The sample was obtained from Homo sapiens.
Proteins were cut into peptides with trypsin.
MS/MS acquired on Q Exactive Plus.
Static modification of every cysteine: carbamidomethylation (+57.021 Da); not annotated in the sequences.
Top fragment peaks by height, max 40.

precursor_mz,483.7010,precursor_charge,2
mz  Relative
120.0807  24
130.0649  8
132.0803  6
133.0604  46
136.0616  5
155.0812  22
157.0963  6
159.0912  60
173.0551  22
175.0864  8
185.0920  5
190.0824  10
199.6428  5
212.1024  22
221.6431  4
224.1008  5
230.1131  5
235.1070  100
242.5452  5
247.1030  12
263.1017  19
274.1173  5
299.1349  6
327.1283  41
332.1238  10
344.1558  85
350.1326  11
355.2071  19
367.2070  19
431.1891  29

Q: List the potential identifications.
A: DFSWSPGGN
Estimated confidence: 99%

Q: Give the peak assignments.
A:
* 133.06 = y1
* 190.08 = y2
* 247.10 = y3
* 344.16 = y4
* 431.19 = y5
* 263.10 = b2
* 350.13 = b3
* 173.06 = y2-NH3
* 327.13 = y4-NH3
* 332.12 = b3-H2O
* 235.11 = a2
* 155.08 = int. PG
* 157.10 = int. SP-CO
* 185.09 = int. SP
* 212.10 = int. PGG
* 274.12 = int. SW
* 299.13 = int. SPGG
* 120.08 = imm. F
* 159.09 = imm. W

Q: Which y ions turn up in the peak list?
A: y1, y2, y3, y4 and y5.